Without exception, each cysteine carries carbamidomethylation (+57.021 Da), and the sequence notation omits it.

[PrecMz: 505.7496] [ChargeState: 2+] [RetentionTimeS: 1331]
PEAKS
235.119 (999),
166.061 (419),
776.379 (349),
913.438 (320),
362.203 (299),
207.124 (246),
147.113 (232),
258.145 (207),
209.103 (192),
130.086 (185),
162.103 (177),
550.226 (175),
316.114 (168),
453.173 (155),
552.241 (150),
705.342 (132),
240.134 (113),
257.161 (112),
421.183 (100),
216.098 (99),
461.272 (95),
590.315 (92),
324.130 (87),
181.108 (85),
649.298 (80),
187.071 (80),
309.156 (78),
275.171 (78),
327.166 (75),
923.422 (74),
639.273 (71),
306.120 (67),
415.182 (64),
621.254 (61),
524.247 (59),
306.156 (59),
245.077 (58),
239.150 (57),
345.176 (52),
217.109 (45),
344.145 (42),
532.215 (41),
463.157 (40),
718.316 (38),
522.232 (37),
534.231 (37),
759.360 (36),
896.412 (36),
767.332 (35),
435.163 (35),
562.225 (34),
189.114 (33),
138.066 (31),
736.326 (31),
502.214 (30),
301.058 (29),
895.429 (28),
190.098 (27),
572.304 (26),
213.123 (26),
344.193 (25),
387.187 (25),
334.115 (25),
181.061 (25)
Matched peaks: 130.086 [y1-NH3] | 147.113 [y1] | 181.108 [HA-CO internal] | 187.071 [AD internal] | 207.124 [a2] | 209.103 [HA internal] | 216.098 [SQ internal] | 217.109 [b2-H2O] | 235.119 [b2] | 245.077 [DE internal] | 257.161 [y2-H2O] | 258.145 [y2-NH3] | 275.171 [y2] | 306.156 [b3] | 316.114 [ADE internal] | 324.130 [HAD internal] | 344.145 [DEV internal] | 344.193 [y3-H2O] | 345.176 [y3-NH3] | 362.203 [y3] | 415.182 [ADEV internal] | 421.183 [b4] | 453.173 [HADE internal] | 461.272 [y4] | 522.232 [a5] | 532.215 [b5-H2O] | 550.226 [b5] | 572.304 [y5-H2O] | 590.315 [y5] | 649.298 [b6] | 705.342 [y6] | 718.316 [b7-H2O] | 736.326 [b7] | 776.379 [y7] | 895.429 [y8-H2O] | 896.412 [y8-NH3] | 913.438 [y8]
Shortlist:
- PHADEVSQK: very high, 99%
PTMs: none; Formula: C42H67N13O16; Calculated mass: 1009.4829 Da; Mass error: +1.8 ppm; Bond coverage: 8 of 8; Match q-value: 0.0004; Protein match: Apolipoprotein A-IV (APOA4, F6RZ27); Measured neutral mass: 1009.485 Da; Residues whose order the peaks leave open: none

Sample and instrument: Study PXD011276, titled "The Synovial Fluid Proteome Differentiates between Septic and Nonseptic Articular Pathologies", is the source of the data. The biological source of the sample is Equus caballus. Cleavage enzyme: trypsin. The instrument in this experiment was Q Exactive.